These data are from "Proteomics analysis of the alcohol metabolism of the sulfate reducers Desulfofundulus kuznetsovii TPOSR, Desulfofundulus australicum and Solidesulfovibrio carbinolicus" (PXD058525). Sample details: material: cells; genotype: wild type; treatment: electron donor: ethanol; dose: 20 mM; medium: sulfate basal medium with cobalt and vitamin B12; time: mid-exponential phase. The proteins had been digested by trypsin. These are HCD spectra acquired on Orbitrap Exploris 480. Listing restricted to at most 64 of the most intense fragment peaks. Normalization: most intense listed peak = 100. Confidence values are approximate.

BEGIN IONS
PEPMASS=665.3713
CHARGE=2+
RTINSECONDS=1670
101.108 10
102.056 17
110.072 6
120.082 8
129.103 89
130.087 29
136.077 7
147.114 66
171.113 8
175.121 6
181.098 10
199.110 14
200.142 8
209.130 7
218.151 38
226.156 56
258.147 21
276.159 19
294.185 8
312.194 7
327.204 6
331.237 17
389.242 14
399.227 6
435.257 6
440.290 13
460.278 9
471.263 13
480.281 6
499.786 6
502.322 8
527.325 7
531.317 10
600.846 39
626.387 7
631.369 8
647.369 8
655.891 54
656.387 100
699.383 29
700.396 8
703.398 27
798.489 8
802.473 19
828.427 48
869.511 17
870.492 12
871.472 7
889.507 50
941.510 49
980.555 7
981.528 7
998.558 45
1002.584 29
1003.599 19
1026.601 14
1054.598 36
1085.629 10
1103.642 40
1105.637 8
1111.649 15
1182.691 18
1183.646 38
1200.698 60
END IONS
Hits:
  RNISLDELLEK, probability 90%
Modifications: none
Molecular formula: C57H100N16O20
Theoretical neutral mass: 1328.7300 Da
Intensity explained: 36%
Cleavages seen: 5 of 10
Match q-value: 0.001
Protein match: Uncharacterized protein (C3Y92_05480, A0A4V0YQL5)
Observed mass: 1328.728 Da
Order not fixed by the main ion series: R1-D6
Fragment annotation:
129.103: y(1)-H2O+
147.114: y(1)+
941.510: b(8)+
828.427: b(7)+
1183.646: b(10)+
1054.598: b(9)+
699.383: b(6)+
130.087: y(1)-NH3+
258.147: y(2)-H2O+
276.159: y(2)+
102.056: Imm-E
1026.601: a(9)+
389.242: y(3)+
101.108: Imm-K
631.369: y(5)+
502.322: y(4)+